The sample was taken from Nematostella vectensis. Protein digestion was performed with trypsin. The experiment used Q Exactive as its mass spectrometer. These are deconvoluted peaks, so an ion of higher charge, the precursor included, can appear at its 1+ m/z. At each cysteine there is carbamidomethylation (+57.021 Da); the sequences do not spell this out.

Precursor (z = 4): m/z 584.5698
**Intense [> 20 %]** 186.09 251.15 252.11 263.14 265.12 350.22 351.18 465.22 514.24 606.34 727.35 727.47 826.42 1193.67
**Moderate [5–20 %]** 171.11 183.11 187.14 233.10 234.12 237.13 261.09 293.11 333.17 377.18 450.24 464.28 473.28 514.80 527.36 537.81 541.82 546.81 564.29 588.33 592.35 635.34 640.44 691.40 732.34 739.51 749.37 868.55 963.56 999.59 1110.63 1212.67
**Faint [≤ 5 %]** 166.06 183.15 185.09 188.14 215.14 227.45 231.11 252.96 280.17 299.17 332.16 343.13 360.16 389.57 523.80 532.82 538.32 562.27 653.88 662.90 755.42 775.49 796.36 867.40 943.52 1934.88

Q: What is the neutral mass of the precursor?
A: Subtract 1.00728 from the m/z and multiply the result by 4: 2334.250 Da.

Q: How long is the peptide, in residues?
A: The peptide has 21 residues.

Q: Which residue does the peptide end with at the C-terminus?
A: Phenylalanine, F.

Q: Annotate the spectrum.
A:
mz,ion
263.14,y2 +PF
377.18,y3 +N
514.24,y4 +H
727.35,y6 +NV
826.42,y7 +V
251.15,b2 +LH
350.22,b3 +V
775.49,b7
963.56,b9 +ST
1110.63,b10 +F
606.34,b11^2+ +T
662.90,b12^2+ +L
691.40,b13^2+ +G
755.42,b14^2+ +Q
360.16,y3-17
473.28,b9-18^2+
546.81,b10-18^2+
1193.67,b11-18
653.88,b12-18^2+
171.11,int LG
185.09,int PS
186.09,int GQ
187.14,int TL-28
215.14,int TL
237.13,int HV
252.11,int HN
299.17,int LGQ
351.18,int NVH
450.24,int VNVH
465.22,int NVHN

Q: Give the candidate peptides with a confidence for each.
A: {"LHVKPSISTFTLGQVNVHNPF": "secure"}

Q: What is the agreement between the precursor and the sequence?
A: Since the calculated m/z is 584.5694, the error works out to +0.7 ppm.

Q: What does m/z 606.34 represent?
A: At m/z 606.34: b11^2+, corresponding to the first 11 residues (LHVKPSISTFT), charge 2+.

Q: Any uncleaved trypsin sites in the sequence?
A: None present.